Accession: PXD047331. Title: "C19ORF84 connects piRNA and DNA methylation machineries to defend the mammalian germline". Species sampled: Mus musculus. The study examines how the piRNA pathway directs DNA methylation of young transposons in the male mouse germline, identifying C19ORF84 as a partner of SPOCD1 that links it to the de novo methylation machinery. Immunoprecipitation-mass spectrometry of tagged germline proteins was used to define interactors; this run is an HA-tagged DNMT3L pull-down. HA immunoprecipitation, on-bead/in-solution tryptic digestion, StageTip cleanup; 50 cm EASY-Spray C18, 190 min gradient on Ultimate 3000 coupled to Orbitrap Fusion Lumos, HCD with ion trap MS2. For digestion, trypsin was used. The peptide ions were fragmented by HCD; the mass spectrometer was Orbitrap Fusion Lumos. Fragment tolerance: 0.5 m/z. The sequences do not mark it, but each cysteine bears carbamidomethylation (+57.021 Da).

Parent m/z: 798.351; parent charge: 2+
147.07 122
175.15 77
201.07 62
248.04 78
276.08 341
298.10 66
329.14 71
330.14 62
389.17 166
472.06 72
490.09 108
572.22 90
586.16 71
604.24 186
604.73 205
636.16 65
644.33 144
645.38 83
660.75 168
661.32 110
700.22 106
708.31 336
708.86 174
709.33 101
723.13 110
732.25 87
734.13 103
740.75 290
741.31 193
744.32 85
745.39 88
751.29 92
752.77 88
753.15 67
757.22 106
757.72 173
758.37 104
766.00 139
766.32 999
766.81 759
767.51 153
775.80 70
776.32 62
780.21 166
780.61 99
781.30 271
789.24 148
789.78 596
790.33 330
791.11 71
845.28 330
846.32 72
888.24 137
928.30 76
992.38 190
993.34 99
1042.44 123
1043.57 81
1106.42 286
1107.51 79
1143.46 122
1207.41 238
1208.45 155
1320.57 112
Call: NCLTN[Deamidated]FHGM[Oxidation]DLTR [75%] or N[Deamidated]CLTNFHGM[Oxidation]DLTR [20%]
Same sequence; the site is what is uncertain.
Ions assigned under the best match: 175.15 y1, 276.08 y2, 389.17 y3, 472.06 b4-17, 586.16 b5-18, 604.24 b5, 604.73 y10^2+, 661.32 y11^2+, 708.31 y6, 734.13 b6-17, 741.31 y12^2+, 751.29 b6, 789.24 p-18^2+, 790.33 p-17^2+, 845.28 y7, 846.32 y7 isotope, 888.24 b7, 928.30 b8-17, 992.38 y8, 993.34 y8 isotope, 1207.41 b10, 1208.45 y10, 1320.57 b11